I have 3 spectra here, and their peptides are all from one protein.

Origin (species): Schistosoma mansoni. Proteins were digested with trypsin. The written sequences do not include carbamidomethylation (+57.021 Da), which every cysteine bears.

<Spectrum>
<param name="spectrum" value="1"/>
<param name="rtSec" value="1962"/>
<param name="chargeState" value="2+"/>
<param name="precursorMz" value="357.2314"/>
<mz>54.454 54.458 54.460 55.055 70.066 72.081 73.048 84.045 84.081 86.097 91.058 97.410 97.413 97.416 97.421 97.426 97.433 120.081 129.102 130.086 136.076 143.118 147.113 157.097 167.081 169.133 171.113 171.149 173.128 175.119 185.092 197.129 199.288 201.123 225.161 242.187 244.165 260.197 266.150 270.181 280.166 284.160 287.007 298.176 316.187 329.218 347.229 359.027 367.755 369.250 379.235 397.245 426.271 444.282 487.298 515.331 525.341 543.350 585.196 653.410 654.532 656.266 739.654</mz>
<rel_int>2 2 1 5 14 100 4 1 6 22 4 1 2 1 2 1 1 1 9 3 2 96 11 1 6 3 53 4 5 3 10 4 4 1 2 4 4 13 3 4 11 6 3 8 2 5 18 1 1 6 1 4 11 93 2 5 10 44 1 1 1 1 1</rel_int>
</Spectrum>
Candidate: AVVPSLK
P(correct): 99%
Peak identities:
mz,ion
70.066,immonium P
72.081,immonium V
84.081,immonium K-NH3
86.097,immonium L/I
129.102,y1-H2O
130.086,y1-NH3
143.118,a2
147.113,y1
157.097,internal-PS-CO
167.081,internal-PS-H2O
169.133,internal-VP-CO
171.113,b2
173.128,internal-SL-CO
185.092,internal-PS
197.129,internal-VP
201.123,internal-SL
242.187,a3
260.197,y2
266.150,internal-VPS-H2O
270.181,b3
280.166,internal-PSL-H2O
284.160,internal-VPS
298.176,internal-PSL
329.218,y3-H2O
347.229,y3
397.245,internal-VPSL
426.271,y4-H2O
444.282,y4
525.341,y5-H2O
543.350,y5

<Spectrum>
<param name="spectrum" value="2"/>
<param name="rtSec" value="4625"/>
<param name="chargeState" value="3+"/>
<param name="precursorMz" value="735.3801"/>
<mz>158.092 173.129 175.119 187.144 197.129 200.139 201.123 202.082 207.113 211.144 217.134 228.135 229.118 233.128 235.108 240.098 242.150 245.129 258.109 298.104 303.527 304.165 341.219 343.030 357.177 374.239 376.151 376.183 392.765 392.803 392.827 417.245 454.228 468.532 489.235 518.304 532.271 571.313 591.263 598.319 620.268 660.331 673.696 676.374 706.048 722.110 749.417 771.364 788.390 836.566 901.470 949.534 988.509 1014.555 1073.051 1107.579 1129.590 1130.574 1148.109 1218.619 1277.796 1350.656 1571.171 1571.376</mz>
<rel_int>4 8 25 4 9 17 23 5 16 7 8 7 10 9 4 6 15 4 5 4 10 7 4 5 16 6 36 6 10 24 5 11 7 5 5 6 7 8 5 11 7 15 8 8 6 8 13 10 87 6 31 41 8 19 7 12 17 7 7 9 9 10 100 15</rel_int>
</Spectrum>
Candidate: VEQLTPFPYDLIQQDLER
P(correct): 99%
Peak identities:
mz,ion
158.092,y1-NH3
175.119,y1
201.123,a2
229.118,b2
304.165,y2
357.177,b3
376.151,internal-PYD
417.245,y3
489.235,internal-PYDL
532.271,y4
571.313,b5
620.268,internal-PFPYD
660.331,y5
771.364,y6-NH3
788.390,y6
901.470,y7
988.509,y16++
1014.555,y8
1129.590,y9

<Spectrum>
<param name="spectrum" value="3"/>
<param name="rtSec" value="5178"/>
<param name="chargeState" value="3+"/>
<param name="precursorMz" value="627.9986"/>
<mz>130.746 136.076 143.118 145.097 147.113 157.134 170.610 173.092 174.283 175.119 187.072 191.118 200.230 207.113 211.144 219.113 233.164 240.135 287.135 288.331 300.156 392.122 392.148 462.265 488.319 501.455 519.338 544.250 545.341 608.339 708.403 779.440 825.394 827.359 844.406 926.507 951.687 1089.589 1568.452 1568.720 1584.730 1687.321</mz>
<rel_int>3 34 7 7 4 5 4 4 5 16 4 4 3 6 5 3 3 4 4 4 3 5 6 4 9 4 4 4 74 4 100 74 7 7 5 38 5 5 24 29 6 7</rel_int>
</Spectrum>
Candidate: TANWALGELFAYGSLLR
P(correct): 99%
Peak identities:
mz,ion
136.076,immonium Y
145.097,a2
173.092,b2
175.119,y1
187.072,internal-GE
191.118,internal-FA-CO
219.113,internal-FA
287.135,b3
300.156,internal-LGE
488.319,y4
544.250,b5
545.341,y5
708.403,y6
779.440,y7
825.394,b8-H2O
926.507,y8

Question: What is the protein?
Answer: 2-oxoglutarate dehydrogenase complex component E1 (A0A3Q0KF78).

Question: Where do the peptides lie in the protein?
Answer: AVVPSLK (104-110), TANWALGELFAYGSLLR (629-645), VEQLTPFPYDLIQQDLER (908-925).

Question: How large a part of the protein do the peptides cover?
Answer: Covered: 42 of 1001 residues = 4%.